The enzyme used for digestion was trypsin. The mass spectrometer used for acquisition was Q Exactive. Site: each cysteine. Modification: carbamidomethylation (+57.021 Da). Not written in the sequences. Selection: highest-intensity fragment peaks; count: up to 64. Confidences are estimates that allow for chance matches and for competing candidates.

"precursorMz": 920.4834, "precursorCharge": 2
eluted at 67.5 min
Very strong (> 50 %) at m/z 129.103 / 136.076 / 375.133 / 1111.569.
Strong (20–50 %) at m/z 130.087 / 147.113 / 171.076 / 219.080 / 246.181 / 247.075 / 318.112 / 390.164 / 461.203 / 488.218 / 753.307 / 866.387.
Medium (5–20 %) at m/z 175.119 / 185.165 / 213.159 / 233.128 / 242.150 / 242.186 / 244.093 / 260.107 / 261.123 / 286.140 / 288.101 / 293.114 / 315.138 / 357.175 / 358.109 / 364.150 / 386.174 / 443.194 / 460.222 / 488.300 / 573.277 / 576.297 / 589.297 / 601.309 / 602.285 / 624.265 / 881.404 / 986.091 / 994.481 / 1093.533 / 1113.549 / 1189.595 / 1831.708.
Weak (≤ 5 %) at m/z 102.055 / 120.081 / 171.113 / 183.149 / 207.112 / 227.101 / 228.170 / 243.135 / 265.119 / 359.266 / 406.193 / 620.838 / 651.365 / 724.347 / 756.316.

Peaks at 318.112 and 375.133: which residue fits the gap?
A residue mass of 57.021, that of glycine (G), matches the observed gap of 57.021.

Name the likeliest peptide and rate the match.
DMAGLLKPYEAYELVK [99%]

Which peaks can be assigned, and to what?
102.055 = immonium E | 129.103 = y(1)-H2O | 130.087 = y(1)-NH3 | 136.076 = immonium Y | 147.113 = y(1) | 171.113 = int GL | 185.165 = int LV-CO | 213.159 = int LV | 219.080 = a(2) | 228.170 = y(2)-H2O | 233.128 = int PY-CO | 242.150 = int AGL | 242.186 = int LK | 243.135 = int EL | 246.181 = y(2) | 247.075 = b(2) | 260.107 = int MAG | 261.123 = int PY | 265.119 = int YE-CO | 293.114 = int YE | 318.112 = b(3) | 359.266 = y(3) | 364.150 = int YEA | 375.133 = b(4) | 390.164 = int PYE | 460.222 = a(5) | 461.203 = int PYEA | 488.218 = b(5) | 601.309 = b(6) | 624.265 = int PYEAY | 651.365 = y(5) | 753.307 = int PYEAYE | 1111.569 = y(9) | 1189.595 = b(11)

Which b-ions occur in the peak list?
b2, b3, b4, b5, b6 and b11.